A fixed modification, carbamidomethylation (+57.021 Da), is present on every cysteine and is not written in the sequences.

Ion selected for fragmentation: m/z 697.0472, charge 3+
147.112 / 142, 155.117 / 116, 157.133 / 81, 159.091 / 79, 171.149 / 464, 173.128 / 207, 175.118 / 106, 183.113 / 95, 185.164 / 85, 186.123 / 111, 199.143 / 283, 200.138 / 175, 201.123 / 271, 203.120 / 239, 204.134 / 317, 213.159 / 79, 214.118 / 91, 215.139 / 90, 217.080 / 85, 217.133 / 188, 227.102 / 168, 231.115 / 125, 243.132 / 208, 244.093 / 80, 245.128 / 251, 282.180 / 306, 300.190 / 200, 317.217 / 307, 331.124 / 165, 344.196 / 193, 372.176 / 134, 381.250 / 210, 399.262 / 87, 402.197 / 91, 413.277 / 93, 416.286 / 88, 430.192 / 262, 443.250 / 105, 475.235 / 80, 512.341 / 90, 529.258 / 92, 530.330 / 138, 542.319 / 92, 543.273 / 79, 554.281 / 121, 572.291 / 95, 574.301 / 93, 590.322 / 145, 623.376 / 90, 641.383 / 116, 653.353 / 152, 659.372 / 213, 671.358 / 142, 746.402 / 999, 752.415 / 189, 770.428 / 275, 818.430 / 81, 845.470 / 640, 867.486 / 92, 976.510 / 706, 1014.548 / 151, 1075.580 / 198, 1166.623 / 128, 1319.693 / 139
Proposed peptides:
1) VVTVLEEPFVMVSENVLGK: 99%
Modifications: none
Monoisotopic mass: 2088.1177 Da
Share of listed intensity explained: 85%
Cleavages seen: 17 of 18
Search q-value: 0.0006
Protein match: Glutamate receptor ionotropic, delta-2 (Grid2, Q61625)
Residues: 445-463
Protein's organism: Mus musculus
Precursor neutral mass: 2088.120 Da
Fragment ions:
147.11  y(1)
171.15  a(2)
173.13  int(VT-CO)
183.11  int(VT-H2O)
185.16  int(VL-CO)
186.12  y(2)-H2O
199.14  b(2)
201.12  int(VT)
203.12  int(VM-CO)
204.13  y(2)
213.16  int(VL)
214.12  int(NV)
215.14  int(LE-CO)
217.08  int(SE)
217.13  int(PF-CO)
227.10  int(EP)
231.12  int(VM)
243.13  int(LE)
244.09  int(EN)
245.13  int(PF)
282.18  b(3)-H2O
300.19  b(3)
317.22  y(3)
331.12  int(SEN)
344.20  int(PFV)
372.18  int(LEE)
381.25  b(4)-H2O
399.26  b(4)
413.28  int(VTVL)
416.29  y(4)
430.19  int(VSEN)
443.25  int(TVLE)
475.24  int(PFVM)
512.34  b(5)
530.33  y(5)
574.30  int(PFVMV)
623.38  b(6)-H2O
641.38  b(6)
659.37  y(6)
746.40  y(7)
752.42  b(7)-H2O
770.43  b(7)
845.47  y(8)
867.49  b(8)
976.51  y(9)
1014.55  b(9)
1075.58  y(10)
1319.69  y(12)

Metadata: The origin of the sample is Mus musculus. Enzyme: trypsin. Acquired on Q Exactive Plus with HCD.